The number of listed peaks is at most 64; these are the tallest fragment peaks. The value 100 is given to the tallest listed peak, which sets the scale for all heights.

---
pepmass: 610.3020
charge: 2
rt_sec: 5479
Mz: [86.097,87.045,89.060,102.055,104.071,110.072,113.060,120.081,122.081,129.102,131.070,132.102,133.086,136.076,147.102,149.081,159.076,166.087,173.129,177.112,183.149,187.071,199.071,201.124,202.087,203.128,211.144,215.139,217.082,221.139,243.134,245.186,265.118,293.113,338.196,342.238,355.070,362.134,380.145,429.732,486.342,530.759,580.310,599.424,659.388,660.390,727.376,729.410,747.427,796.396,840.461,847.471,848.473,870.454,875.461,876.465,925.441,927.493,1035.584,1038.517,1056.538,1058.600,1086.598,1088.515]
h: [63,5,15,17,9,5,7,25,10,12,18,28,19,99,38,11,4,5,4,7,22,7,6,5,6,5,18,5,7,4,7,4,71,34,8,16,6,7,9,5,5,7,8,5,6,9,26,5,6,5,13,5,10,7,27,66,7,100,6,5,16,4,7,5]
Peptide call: YESLFREYL
Certainty: 99%
Alternatives: none found
Calculated monoisotopic mass: 1218.5921 Da | Backbone bonds with an ion: 8 of 8 | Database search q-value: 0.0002 | From protein: MIT domain-containing protein 1 (MITD1, Q8WV92) | Location: 103-111
Peak assignments:
y7 927.49
Imm-Y 136.08
a2 265.12
Imm-L/I 86.10
b2 293.11
y1 132.10
y5 727.38
Imm-F 120.08
Imm-E 102.06
y8 1056.54
y6 840.46
b3 380.15
y4 580.31
b7 925.44
int ES 217.08
b3-H2O 362.13
int ES-H2O 199.07
b6 796.40
y8-H2O 1038.52
int SL 201.12
int SL-CO 173.13

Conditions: This sample is of Homo sapiens origin. The sample: strain: HMy2.C1R transfected with HLA-B*40:02; material: B lymphoblastoid cells; extract: HLA class I-bound peptides (W6/32 immunoaffinity, acid elution). Measurement was carried out with no protease digestion. The spectra come from Q Exactive, and fragmentation was by HCD.